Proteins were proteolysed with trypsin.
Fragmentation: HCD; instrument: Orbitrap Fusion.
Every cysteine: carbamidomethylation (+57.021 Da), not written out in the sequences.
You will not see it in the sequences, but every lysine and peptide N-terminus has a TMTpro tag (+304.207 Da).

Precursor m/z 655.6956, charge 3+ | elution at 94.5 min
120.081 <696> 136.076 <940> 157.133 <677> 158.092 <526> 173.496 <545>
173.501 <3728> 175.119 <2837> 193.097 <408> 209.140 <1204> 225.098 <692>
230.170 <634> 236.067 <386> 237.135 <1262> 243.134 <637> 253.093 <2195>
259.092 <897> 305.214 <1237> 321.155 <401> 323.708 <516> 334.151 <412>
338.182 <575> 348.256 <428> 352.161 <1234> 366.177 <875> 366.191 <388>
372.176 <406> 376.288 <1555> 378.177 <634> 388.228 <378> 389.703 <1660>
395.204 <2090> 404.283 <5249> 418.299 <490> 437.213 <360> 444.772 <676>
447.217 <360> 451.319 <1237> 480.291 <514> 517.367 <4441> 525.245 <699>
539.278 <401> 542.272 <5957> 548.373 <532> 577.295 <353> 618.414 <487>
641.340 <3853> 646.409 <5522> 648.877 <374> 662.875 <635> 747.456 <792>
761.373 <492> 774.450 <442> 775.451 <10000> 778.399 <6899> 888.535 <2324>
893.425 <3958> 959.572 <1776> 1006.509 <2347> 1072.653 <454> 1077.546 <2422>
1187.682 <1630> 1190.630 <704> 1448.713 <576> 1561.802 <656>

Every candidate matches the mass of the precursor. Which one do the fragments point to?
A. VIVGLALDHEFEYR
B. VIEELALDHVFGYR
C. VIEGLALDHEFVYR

The peptide is VIEELALDHVFGYR (B).

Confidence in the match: very strong, 99%
Fragment assignments:
m/z 120.08: imm(F)
m/z 136.08: imm(Y)
m/z 158.09: y1-NH3
m/z 175.12: y1
m/z 209.14: HV-CO internal
m/z 225.10: DH-CO internal
m/z 237.14: HV internal
m/z 243.13: IE internal
m/z 253.09: DH internal
m/z 259.09: EE internal
m/z 305.21: tag ion
m/z 321.16: y2-NH3
m/z 338.18: y2
m/z 352.16: DHV internal
m/z 366.18: LDH internal
m/z 372.18: IEE internal
m/z 376.29: a1
m/z 378.18: y3-NH3
m/z 389.70: y6 2+
m/z 395.20: y3
m/z 404.28: b1
m/z 437.21: ALDH internal
m/z 447.22: y7 2+
m/z 517.37: b2
m/z 525.25: y4-NH3
m/z 539.28: y9 2+
m/z 542.27: y4
m/z 618.41: a3
m/z 641.34: y5
m/z 646.41: b3
m/z 662.88: b9 2+
m/z 747.46: a4
m/z 761.37: y6-NH3
m/z 775.45: b4
m/z 778.40: y6
m/z 888.54: b5
m/z 893.43: y7
m/z 959.57: b6
m/z 1006.51: y8
m/z 1072.65: b7
m/z 1077.55: y9
m/z 1187.68: b8
m/z 1190.63: y10
m/z 1448.71: y12
m/z 1561.80: y13